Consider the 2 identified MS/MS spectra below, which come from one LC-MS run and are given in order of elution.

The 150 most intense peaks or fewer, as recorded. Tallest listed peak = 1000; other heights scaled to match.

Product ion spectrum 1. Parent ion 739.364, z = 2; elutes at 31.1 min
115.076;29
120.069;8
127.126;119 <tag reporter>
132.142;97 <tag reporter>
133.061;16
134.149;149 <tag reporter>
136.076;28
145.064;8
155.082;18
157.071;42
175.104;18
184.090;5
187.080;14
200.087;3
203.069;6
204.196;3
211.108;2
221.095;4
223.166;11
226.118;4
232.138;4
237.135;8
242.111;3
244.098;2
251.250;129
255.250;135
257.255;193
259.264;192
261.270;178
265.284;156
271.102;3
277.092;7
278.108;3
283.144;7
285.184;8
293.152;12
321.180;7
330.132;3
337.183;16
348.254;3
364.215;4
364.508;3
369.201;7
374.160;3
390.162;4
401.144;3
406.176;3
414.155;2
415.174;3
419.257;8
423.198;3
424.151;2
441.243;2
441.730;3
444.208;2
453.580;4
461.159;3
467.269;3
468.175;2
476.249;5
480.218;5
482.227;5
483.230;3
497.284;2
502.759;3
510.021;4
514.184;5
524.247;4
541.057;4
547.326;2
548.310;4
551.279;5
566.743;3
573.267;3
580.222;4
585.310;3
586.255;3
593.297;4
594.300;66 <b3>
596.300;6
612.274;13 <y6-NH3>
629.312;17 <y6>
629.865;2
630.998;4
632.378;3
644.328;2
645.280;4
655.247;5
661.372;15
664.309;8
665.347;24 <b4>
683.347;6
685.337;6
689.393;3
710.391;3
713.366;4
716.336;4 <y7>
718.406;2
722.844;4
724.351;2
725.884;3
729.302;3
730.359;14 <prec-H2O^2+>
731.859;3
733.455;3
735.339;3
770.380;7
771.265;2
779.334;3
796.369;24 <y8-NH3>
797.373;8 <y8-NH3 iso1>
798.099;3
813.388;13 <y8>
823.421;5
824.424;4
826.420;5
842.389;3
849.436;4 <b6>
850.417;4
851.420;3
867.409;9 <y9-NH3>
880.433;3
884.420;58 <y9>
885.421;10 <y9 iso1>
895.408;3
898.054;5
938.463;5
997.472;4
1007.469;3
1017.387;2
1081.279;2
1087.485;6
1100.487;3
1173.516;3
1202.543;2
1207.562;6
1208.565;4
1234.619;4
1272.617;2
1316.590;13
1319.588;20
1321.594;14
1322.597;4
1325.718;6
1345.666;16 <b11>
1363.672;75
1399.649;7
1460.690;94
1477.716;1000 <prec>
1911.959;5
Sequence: (+304.21)-SSDAPSPGGERN
Confidence in the match: 0.90

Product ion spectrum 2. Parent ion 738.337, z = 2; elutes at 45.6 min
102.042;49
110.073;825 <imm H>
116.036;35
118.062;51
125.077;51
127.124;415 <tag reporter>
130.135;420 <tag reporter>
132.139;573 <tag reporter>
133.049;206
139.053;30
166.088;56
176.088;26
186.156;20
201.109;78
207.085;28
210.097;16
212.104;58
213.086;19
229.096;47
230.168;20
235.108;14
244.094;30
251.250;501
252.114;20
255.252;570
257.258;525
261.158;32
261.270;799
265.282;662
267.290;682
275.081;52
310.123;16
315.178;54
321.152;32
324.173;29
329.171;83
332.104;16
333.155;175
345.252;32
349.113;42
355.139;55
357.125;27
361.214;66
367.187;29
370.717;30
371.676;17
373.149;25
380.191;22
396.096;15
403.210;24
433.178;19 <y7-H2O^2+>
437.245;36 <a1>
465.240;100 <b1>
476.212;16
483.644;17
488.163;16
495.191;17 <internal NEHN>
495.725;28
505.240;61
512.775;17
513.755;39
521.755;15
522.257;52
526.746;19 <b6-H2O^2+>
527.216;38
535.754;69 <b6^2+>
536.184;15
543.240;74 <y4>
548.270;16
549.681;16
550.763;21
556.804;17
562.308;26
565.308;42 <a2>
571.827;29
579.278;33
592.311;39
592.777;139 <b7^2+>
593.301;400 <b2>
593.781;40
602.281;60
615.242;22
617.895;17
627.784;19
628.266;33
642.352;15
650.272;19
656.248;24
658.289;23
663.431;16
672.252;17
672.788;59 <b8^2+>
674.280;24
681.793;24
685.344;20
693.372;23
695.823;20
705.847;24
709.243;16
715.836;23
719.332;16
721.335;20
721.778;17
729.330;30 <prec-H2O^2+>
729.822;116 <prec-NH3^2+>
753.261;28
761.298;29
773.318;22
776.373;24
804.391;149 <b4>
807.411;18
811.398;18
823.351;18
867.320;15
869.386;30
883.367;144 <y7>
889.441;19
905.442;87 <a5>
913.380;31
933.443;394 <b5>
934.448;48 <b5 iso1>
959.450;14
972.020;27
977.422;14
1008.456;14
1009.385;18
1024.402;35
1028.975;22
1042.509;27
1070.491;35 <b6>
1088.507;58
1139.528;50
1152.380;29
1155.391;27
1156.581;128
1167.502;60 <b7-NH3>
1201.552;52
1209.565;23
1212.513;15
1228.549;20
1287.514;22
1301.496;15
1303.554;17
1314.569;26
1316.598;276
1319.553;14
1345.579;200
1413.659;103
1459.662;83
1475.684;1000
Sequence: (+304.21)-C(+57.02)QPNEHNC(+57.02)L
Confidence in the match: 0.98

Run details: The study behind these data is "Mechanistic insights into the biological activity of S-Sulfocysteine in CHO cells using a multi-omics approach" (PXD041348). The sample was sourced from Cricetulus griseus. Conditions of this sample: run type: fraction series; strain: CHO-K1 GS; material: cells; extract: tryptic peptides, high pH reversed-phase fraction; fraction: fraction 1. Protein cleavage by trypsin. Mass spectrometer: timsTOF Pro.